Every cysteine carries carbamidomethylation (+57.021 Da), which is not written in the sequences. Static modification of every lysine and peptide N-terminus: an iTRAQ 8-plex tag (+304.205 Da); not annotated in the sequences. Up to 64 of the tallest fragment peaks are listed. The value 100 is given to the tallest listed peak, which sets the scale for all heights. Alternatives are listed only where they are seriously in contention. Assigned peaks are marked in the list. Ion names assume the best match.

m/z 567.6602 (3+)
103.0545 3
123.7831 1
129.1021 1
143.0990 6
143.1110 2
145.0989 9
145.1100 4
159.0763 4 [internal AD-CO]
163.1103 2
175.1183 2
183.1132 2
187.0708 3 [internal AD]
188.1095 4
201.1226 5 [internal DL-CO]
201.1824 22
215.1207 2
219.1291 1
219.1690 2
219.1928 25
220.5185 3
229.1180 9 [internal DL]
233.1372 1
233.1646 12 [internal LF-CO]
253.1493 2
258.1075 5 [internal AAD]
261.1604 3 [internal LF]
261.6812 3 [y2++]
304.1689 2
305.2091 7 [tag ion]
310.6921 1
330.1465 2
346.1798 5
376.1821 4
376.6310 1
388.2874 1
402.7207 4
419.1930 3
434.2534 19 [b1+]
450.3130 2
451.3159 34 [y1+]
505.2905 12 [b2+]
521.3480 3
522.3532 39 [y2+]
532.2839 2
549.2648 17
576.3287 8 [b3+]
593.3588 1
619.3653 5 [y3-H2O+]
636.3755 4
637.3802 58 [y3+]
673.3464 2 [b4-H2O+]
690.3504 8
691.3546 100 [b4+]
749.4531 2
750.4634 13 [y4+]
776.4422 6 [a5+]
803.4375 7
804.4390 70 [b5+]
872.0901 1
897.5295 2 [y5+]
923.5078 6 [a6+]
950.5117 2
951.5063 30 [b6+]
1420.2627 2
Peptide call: EAADLFIDAK
Reliability: confident, 99%
Other possibilities: none
Molecular formula: C63[13C]14H125N17[15N]2O23
Calculated mass: 1699.9606 Da
Precursor mass error: -1.1 ppm
Neutral mass: 1699.959 Da
Residues whose order the peaks leave open: none

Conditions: The biological material was derived from Penaeus vannamei. Conditions of this sample: material: hepatopancreas; treatment: white spot syndrome virus infection; time: 12 h post infection. The peptides come from proteins digested with trypsin. The instrument in this experiment was Q Exactive HF.